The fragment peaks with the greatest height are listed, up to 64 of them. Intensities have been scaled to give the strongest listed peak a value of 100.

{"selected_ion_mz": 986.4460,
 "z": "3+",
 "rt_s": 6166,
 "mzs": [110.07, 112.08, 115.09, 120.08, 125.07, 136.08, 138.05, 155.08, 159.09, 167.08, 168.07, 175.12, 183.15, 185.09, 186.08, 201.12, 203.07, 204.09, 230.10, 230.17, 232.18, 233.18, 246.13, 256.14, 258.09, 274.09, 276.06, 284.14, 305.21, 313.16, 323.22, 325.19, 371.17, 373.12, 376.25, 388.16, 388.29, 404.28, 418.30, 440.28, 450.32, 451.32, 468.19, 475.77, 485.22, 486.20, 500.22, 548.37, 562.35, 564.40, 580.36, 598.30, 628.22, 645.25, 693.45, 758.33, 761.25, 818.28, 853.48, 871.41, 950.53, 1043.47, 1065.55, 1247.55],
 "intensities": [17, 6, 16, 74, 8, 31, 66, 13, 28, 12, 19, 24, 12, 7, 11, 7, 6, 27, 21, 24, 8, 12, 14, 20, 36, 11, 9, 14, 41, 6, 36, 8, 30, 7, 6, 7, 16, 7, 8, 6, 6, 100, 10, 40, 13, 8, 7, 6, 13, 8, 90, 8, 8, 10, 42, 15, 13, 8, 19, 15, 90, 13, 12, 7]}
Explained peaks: 451.32 = y1 | 580.36 = y2 | 693.45 = y3 | 853.48 = y4 | 950.53 = y5 | 475.77 = y5²⁺ | 1065.55 = y6 | 258.09 = b2 | 371.17 = b3 | 485.22 = b4 | 645.25 = b5 | 758.33 = b6 | 871.41 = b7 | 1043.47 = b9 | 1247.55 = b11 | 562.35 = y2-H2O | 468.19 = b4-NH3 | 628.22 = b5-NH3 | 230.10 = a2 | 155.08 = internal GP | 203.07 = internal SD | 256.14 = internal PW-CO | 276.06 = internal DC(cam) | 284.14 = internal PW | 325.19 = internal PIN | 373.12 = internal C(cam)DP | 388.16 = internal INC(cam) | 486.20 = internal PWSD | 500.22 = internal PC(cam)IE | 598.30 = internal PINC(cam)L | 761.25 = internal PWSDC(cam)D | 120.08 = F immonium | 159.09 = W immonium | 305.21 = cleaved tag
Call: C(cam)PINC(cam)LLGDFGPWSDC(cam)DPC(cam)IEK(tmtpro)
Probability: 99%
Molecular formula: C121[13C]7H194N30[15N]2O40S4
Mass error: -0.9 ppm
Share of listed intensity explained: 66%
Cleavages seen: 14 of 21
Protein: Complement component C6 (C6, P13671)
Residues whose order the peaks leave open: C1-P2, G8-D9, F10-G11, P12-C16

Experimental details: Source species: Homo sapiens. The proteins underwent trypsin digestion. MS2 spectra: HCD, acquired on Orbitrap Exploris 480.